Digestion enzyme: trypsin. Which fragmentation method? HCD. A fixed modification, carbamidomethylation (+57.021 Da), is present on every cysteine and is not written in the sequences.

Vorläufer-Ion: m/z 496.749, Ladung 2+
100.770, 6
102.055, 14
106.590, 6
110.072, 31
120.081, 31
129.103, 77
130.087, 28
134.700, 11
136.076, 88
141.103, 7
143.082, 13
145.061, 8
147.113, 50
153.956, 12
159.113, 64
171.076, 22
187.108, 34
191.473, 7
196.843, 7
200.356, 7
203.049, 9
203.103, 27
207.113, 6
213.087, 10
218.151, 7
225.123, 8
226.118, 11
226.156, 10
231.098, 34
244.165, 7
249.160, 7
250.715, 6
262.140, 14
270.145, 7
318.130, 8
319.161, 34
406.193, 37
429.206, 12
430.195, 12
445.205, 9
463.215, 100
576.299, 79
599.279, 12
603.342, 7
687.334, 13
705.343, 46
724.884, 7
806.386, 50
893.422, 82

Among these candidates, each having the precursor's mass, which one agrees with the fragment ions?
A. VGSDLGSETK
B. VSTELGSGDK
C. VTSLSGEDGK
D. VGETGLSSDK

B, namely VSTELGSGDK. b and y ions matched to peaks: 2 for A, 10 for B, 4 for C and 3 for D.

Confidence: 99%
Peak identities:
102.055  imm. E
129.103  y1-18
130.087  y1-17
145.061  int GS
147.113  y1
159.113  a2
187.108  b2
203.103  int TE-28
213.087  int TE-18
231.098  int TE
262.140  y2
270.145  b3-18
318.130  int STE
319.161  y3
406.193  y4
445.205  y5-18
463.215  y5
576.299  y6
687.334  y7-18
705.343  y7
806.386  y8
893.422  y9